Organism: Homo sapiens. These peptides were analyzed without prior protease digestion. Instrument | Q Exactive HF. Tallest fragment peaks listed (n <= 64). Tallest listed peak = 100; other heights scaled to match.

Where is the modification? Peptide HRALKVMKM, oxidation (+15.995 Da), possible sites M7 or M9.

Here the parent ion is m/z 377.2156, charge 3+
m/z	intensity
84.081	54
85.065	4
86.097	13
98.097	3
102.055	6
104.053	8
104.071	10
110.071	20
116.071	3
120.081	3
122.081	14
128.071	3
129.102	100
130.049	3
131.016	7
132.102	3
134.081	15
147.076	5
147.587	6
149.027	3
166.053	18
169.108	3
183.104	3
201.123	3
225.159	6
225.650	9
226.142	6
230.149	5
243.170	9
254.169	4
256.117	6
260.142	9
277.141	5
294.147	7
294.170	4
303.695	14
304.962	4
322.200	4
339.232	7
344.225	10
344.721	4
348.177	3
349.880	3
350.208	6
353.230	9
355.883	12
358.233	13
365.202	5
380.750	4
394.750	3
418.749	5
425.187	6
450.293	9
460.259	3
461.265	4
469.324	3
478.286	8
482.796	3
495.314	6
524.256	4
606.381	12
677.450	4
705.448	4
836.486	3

The modification is placed on M9, which gives HRALKVMKM(ox). M9, not M7, is consistent with y1 at 166.053, y2 at 294.147 and b7++ at 418.749.

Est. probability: 99%
Explained peaks: 166.05 is y1; 294.15 is y2; 425.19 is y3; 524.26 is y4; 294.17 is b2; 147.59 is b2++; 365.20 is b3; 183.10 is b3++; 478.29 is b4; 606.38 is b5; 303.70 is b5++; 705.45 is b6; 353.23 is b6++; 836.49 is b7; 418.75 is b7++; 482.80 is b8++; 102.06 is y1-CH4SO; 230.15 is y2-CH4SO; 460.26 is y4-CH4SO; 277.14 is b2-NH3; 348.18 is b3-NH3; 461.27 is b4-NH3; 344.23 is b6-H2O++; 344.72 is b6-NH3++; 450.29 is a4; 355.88 is prec-CH4SO+++; 469.32 is int RALK; 84.08 is K-NH3 immonium; 86.10 is L/I immonium; 104.05 is M immonium; 110.07 is H immonium